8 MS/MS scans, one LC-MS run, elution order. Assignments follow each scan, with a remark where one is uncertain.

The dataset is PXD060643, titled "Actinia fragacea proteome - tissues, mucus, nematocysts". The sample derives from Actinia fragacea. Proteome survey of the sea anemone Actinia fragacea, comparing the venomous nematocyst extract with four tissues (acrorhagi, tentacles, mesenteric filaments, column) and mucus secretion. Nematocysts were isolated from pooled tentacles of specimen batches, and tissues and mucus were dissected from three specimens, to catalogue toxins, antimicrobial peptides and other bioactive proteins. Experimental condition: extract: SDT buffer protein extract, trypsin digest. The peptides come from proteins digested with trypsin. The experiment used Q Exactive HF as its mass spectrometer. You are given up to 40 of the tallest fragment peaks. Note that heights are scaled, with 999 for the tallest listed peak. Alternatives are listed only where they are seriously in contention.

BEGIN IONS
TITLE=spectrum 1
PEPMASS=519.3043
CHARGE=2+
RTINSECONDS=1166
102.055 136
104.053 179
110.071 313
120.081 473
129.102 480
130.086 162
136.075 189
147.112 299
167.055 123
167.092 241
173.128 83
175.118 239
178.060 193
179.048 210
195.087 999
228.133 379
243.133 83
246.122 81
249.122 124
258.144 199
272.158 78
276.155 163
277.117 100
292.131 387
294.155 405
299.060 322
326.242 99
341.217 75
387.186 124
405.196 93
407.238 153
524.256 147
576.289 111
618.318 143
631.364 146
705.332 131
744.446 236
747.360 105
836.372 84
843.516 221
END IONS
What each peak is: -
Best match: no confident match

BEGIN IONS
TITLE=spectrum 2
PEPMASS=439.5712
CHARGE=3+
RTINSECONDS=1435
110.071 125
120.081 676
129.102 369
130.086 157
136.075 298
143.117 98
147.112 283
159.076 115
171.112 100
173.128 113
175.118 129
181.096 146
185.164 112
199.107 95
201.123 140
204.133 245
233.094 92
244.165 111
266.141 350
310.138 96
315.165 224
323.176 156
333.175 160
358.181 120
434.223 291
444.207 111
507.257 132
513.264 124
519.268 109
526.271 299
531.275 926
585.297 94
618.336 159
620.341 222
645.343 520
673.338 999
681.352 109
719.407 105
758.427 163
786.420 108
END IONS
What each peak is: [(147.11, "y_1"), (204.13, "y_2"), (333.18, "y_3"), (434.22, "y_4"), (531.28, "y_5"), (266.14, "y_5++"), (358.18, "b_3"), (526.27, "b_5"), (673.34, "b_6"), (786.42, "b_7"), (129.10, "y_1-H2O"), (130.09, "y_1-NH3"), (315.17, "y_3-H2O"), (513.26, "y_5-H2O"), (645.34, "a_6"), (758.43, "a_7"), (171.11, "PT-CO internal"), (181.10, "PT-H2O internal"), (199.11, "PT internal"), (120.08, "immonium F")]
Best match: SNRPAFLPTEGK 99%
Share of listed intensity explained: 71%
Source protein: Alpha-actinin-1-like (LOC116297027, A0A6P8HXB0)
Residues the ladder does not order: S1-R3, P4-A5

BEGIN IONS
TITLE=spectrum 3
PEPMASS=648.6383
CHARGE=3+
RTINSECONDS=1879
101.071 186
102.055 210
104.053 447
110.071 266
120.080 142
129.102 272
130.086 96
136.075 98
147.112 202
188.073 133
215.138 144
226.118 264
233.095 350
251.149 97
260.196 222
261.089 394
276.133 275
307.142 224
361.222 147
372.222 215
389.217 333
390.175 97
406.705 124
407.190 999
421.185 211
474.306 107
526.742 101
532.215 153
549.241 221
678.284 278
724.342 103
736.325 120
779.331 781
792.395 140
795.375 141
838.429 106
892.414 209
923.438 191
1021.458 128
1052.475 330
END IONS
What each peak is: [(147.11, "y_1"), (307.14, "y_2"), (421.19, "y_3"), (549.24, "y_4"), (678.28, "y_5"), (779.33, "y_6"), (892.41, "y_7"), (1021.46, "y_8"), (736.33, "y_12++"), (261.09, "b_2"), (724.34, "b_6"), (795.38, "b_7"), (923.44, "b_8"), (1052.48, "b_9"), (526.74, "b_9++"), (129.10, "y_1-H2O"), (130.09, "y_1-NH3"), (532.22, "y_4-NH3"), (233.10, "a_2"), (215.14, "IT internal"), (251.15, "LH internal"), (101.07, "immonium Q"), (102.06, "immonium E"), (104.05, "immonium M"), (110.07, "immonium H")]
Best match: MEVLHNAQEITEQNC(cam)K 99%
Share of listed intensity explained: 63%
Source protein: Centrosomal protein of 164 kDa-like (LOC116293618, A0A6P8HMI9)
Residues the ladder does not order: M1-E2, V3-L4, H5-N6

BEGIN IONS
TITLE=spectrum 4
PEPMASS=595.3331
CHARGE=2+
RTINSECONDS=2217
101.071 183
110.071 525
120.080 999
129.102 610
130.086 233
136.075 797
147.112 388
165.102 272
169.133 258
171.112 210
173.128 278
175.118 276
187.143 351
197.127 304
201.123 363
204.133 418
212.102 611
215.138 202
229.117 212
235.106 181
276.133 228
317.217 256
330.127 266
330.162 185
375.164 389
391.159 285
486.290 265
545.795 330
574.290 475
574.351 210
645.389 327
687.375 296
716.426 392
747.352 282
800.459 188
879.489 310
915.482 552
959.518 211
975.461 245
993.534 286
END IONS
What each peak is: [(147.11, "y_1"), (204.13, "y_2"), (317.22, "y_3"), (574.35, "y_6"), (645.39, "y_7"), (716.43, "y_8"), (879.49, "y_9"), (993.53, "y_10"), (545.80, "y_11++"), (197.13, "b_2"), (129.10, "y_1-H2O"), (130.09, "y_1-NH3"), (169.13, "a_2"), (375.16, "PNY internal"), (136.08, "immonium Y")]
Best match: VPNYAAGSIIGK 99%
Share of listed intensity explained: 40%
Source protein: RNA-binding protein Nova-1-like isoform X1 (LOC116301726, A0A6P8IIV0)
Residues the ladder does not order: G7-I9

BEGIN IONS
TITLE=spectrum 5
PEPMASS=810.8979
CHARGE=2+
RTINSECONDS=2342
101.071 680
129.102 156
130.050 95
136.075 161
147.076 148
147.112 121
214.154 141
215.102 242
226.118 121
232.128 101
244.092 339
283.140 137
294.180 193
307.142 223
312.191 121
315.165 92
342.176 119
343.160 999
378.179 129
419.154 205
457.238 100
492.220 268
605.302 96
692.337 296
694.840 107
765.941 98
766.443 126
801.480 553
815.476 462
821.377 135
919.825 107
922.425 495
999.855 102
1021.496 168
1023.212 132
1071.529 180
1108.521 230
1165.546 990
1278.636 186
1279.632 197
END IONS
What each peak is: [(147.11, "y_1"), (307.14, "y_2"), (378.18, "y_3"), (492.22, "y_4"), (605.30, "y_5"), (692.34, "y_6"), (821.38, "y_7"), (922.43, "y_8"), (1021.50, "y_9"), (1108.52, "y_10"), (1165.55, "y_11"), (1278.64, "y_12"), (215.10, "b_2"), (343.16, "b_3"), (129.10, "y_1-H2O"), (694.84, "y_13-H2O++"), (315.17, "a_3"), (244.09, "N(deam)Q internal"), (101.07, "immonium Q"), (1279.63, "y_12 13C")]
Best match: VN(deam)QIGSVTESINAC(cam)K 98%
Share of listed intensity explained: 64%
Source protein: Enolase (LOC116297526, A0A6P8I1G4)
Residues the ladder does not order: V1-N2

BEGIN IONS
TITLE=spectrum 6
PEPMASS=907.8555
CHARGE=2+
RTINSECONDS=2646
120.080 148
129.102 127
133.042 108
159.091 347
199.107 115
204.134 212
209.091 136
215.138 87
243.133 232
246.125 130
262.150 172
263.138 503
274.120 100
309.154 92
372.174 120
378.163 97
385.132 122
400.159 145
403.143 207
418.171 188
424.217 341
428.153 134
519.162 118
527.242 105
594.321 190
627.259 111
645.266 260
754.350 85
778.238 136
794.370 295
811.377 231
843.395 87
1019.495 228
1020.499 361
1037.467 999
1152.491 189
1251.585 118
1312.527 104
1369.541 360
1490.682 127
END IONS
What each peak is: [(204.13, "y_2"), (424.22, "y_4"), (594.32, "y_6"), (754.35, "y_7"), (811.38, "y_8"), (1037.47, "y_10"), (1152.49, "y_11"), (1312.53, "y_12"), (778.24, "b_6"), (129.10, "y_1-H2O"), (133.04, "immonium C(cam)"), (159.09, "immonium W")]
Best match: NSWDC(cam)DPEGC(cam)GLGYGK 99%
Share of listed intensity explained: 39%
Source protein: Uncharacterized protein LOC116290838 (LOC116290838, A0A6P8HMD9)
Residues the ladder does not order: N1-D4, P7-E8, G11-L12, G13-Y14, G15-K16

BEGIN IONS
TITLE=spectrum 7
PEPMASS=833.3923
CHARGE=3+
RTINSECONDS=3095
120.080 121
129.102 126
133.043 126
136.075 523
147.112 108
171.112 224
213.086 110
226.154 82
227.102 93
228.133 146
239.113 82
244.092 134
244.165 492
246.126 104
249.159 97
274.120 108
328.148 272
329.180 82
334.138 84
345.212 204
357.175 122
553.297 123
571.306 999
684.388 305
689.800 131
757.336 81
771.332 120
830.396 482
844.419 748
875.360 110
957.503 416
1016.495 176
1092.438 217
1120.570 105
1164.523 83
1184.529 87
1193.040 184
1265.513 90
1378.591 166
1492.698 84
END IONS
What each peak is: [(147.11, "y_1"), (244.17, "y_2"), (345.21, "y_3"), (571.31, "y_5"), (684.39, "y_6"), (844.42, "y_7"), (1164.52, "y_21++"), (1193.04, "y_22++"), (171.11, "b_2"), (228.13, "b_3"), (357.18, "b_4"), (129.10, "y_1-H2O"), (226.15, "y_2-H2O"), (553.30, "y_5-H2O"), (1184.53, "y_22-NH3++"), (329.18, "a_4"), (227.10, "PE internal"), (244.09, "GGE internal"), (246.13, "C(cam)L-CO internal"), (274.12, "C(cam)L internal"), (328.15, "PET internal"), (133.04, "immonium C(cam)"), (136.08, "immonium Y")]
Best match: IGGEYYSHKGGGAN(deam)YVC(cam)LPETPK 75% / other 25%

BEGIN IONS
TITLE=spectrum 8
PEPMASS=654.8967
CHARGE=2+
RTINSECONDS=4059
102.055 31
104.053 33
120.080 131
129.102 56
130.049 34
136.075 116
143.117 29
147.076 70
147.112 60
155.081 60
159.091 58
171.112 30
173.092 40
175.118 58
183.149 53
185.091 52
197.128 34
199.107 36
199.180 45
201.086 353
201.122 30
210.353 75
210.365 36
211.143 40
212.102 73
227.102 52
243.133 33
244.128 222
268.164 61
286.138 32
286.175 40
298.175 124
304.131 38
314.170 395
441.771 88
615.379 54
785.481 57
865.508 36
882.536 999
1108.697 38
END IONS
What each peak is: [(175.12, "y_1"), (615.38, "y_5"), (785.48, "y_7"), (882.54, "y_8"), (441.77, "y_8++"), (1108.70, "y_10"), (201.09, "b_2"), (314.17, "b_3"), (865.51, "y_8-NH3"), (173.09, "a_2"), (286.18, "a_3"), (143.12, "GI-CO internal"), (155.08, "PG internal"), (171.11, "GI internal"), (183.15, "IP-CO internal"), (211.14, "IP internal"), (243.13, "EL internal"), (268.16, "IPG internal"), (102.06, "immonium E")]
Best match: AELIPGIIEVVR 99%
Share of listed intensity explained: 64%
Source protein: Importin-5-like (LOC116307197, A0A6P8J111)
Residues the ladder does not order: A1-E2, G6-I7, I8-V11